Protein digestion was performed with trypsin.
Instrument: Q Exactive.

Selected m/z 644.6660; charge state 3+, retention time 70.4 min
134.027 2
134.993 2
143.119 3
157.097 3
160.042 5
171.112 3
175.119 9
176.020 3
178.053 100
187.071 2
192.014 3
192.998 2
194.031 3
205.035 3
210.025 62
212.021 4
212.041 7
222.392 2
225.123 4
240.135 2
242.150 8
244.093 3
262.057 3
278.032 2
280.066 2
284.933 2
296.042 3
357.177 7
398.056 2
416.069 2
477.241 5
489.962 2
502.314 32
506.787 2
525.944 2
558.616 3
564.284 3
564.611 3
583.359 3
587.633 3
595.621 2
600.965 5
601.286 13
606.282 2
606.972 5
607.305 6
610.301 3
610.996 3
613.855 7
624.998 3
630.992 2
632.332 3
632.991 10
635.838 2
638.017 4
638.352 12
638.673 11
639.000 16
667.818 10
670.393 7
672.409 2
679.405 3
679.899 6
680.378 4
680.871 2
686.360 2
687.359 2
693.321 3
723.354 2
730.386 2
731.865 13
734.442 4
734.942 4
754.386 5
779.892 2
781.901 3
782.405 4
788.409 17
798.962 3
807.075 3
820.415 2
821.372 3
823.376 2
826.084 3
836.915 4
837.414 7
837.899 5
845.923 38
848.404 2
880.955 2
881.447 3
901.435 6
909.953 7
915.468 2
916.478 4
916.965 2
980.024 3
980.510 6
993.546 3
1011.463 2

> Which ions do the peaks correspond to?
175.119 y1+ +R; 477.241 y4+ +STN; 606.282 y5+ +E; 693.321 y6+ +S; 821.372 y7+ +Q; 610.301 y10++ +RLE; 667.818 y11++ +D; 731.865 y12++ +K; 788.409 y13++ +L; 525.944 y13+++; 845.923 y14++ +D; 564.284 y14+++; 909.953 y15++ +Q; 606.972 y15+++; 242.150 b2+ +LQ; 357.177 b3+ +D; 723.354 y12-NH3++; 779.892 y13-NH3++; 836.915 y14-H2O++; 837.414 y14-NH3++; 901.435 y15-NH3++; 225.123 b2-NH3+; 607.305 y15+++ isotope

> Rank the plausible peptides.
LQDLKDRLEQSESTNR
Estimated confidence: 0.99